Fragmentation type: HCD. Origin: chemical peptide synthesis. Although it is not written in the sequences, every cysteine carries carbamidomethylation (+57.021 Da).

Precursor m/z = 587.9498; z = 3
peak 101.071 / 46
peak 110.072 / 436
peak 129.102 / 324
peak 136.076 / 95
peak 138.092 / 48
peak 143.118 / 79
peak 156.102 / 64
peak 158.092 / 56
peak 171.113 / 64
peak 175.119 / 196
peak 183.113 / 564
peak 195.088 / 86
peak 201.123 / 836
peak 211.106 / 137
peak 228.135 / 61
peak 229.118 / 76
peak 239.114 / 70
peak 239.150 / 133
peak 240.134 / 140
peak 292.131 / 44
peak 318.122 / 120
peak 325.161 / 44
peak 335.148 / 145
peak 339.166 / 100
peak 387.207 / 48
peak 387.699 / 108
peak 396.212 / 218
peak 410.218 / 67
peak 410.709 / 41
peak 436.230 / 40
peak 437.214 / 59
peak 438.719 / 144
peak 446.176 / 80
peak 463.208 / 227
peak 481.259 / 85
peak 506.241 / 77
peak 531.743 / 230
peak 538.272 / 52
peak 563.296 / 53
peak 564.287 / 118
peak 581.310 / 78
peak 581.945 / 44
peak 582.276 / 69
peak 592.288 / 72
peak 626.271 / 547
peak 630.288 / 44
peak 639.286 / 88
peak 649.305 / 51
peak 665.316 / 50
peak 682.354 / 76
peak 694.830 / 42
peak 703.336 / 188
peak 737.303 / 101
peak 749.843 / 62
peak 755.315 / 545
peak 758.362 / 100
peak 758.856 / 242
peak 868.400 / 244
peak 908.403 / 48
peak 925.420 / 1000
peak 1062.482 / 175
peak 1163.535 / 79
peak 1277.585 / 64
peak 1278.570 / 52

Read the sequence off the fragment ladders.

The 3+ precursor at m/z 587.9498 corresponds to a neutral mass of 1760.828 Da.

y series, read from the C-terminus, beginning at water plus a proton (19.018):
y1 175.119: +156.101 = R
y2 335.148: +160.029 = C(+57.02)
y3 463.208: +128.060 = Q
y4 626.271: +163.063 = Y
y5 755.315: +129.044 = E
y6 868.400: +113.085 = L/I
y7 925.420: +57.020 = G
y8 1062.482: +137.062 = H
y9 1163.535: +101.053 = T
Last y ion to whole peptide (MH+): 598.30 = a gap, left open

These singly charged ions give only part of the sequence: [598.30]THGLEYQCR. L is written for L/I.

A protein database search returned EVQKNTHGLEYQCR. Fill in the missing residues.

Gap 598.30 -> EVQKN (598.307)
The whole peptide comes to 1760.826 Da, against 1760.828 measured.

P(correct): 99%
Peak identities: 925.420 = y7 | 201.123 = a2 | 626.271 = y4 | 755.315 = y5 | 110.072 = imm H | 868.400 = y6 | 758.856 = y12-NH3++ | 531.743 = y8++ | 463.208 = y3 | 175.119 = y1 | 703.336 = y11++ | 1062.482 = y8 | 335.148 = y2 | 438.719 = b8-H2O++ | 211.106 = b2-H2O | 318.122 = y2-NH3 | 737.303 = y5-H2O | 758.362 = y12-H2O++ | 339.166 = b3-H2O | 136.076 = imm Y | 639.286 = y10++ | 195.088 = int. HG | 143.118 = int. GL-CO | 1163.535 = y9 | 581.310 = b5-H2O | 229.118 = b2 | 682.354 = b6-H2O | 239.114 = int. TH | 582.276 = parent-H2O+++ M+1 | 171.113 = int. GL | 228.135 = int. VQ | 437.214 = int. HGLE | 158.092 = y1-NH3 | 101.071 = imm Q | 581.945 = parent-H2O+++ | 630.288 = y10-H2O++ | 292.131 = int. YQ